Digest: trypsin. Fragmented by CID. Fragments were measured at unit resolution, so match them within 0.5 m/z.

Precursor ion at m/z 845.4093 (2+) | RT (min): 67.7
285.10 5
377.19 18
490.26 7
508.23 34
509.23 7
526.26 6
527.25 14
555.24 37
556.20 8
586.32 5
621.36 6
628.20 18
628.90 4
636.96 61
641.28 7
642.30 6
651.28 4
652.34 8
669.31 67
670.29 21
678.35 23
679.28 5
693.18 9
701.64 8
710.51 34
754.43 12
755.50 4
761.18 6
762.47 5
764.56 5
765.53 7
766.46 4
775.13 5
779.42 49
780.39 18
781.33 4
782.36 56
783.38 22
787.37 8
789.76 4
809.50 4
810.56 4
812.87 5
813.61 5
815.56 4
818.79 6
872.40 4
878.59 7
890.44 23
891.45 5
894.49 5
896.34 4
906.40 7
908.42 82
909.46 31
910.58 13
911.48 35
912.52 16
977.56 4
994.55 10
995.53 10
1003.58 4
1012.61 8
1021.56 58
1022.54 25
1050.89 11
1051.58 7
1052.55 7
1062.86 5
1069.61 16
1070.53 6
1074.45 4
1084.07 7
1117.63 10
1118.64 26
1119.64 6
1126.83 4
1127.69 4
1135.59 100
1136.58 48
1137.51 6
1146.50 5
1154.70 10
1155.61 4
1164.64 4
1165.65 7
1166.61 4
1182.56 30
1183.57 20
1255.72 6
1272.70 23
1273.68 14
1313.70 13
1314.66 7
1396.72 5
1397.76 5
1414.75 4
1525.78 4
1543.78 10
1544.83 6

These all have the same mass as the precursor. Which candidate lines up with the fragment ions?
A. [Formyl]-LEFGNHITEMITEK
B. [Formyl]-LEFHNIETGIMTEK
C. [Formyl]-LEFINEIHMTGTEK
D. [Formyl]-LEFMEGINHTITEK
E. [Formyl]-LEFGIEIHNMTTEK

B
In terms of matched b and y ions, the counts are 11 for A, 22 for B, 10 for C, 11 for D and 8 for E.

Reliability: very likely
Peak annotations:
y3: 377.19
y4-H2O: 490.26
y4: 508.23
y4 isotope: 509.23
a4: 527.25
b4: 555.24
b4 isotope: 556.20
y5: 621.36
y11++: 636.96
a5: 641.28
b5-H2O: 651.28
b5-NH3: 652.34
b5: 669.31
b5 isotope: 670.29
y6: 678.35
y6 isotope: 679.28
y12++: 710.51
a6: 754.43
y7-NH3: 762.47
y7: 779.42
y7 isotope: 780.39
b6: 782.36
b6 isotope: 783.38
y8-H2O: 890.44
b7-NH3: 894.49
y8: 908.42
y8 isotope: 909.46
b7: 911.48
b7 isotope: 912.52
b8-H2O: 994.55
y9-H2O: 1003.58
b8: 1012.61
y9: 1021.56
y9 isotope: 1022.54
b9-H2O: 1051.58
b9: 1069.61
b9 isotope: 1070.53
y10-H2O: 1117.63
y10: 1135.59
y10 isotope: 1136.58
b10-H2O: 1164.64
b10: 1182.56
b10 isotope: 1183.57
y11: 1272.70
y11 isotope: 1273.68
b11: 1313.70
b11 isotope: 1314.66
b12-H2O: 1396.72
b12: 1414.75
b13-H2O: 1525.78
b13: 1543.78
b13 isotope: 1544.83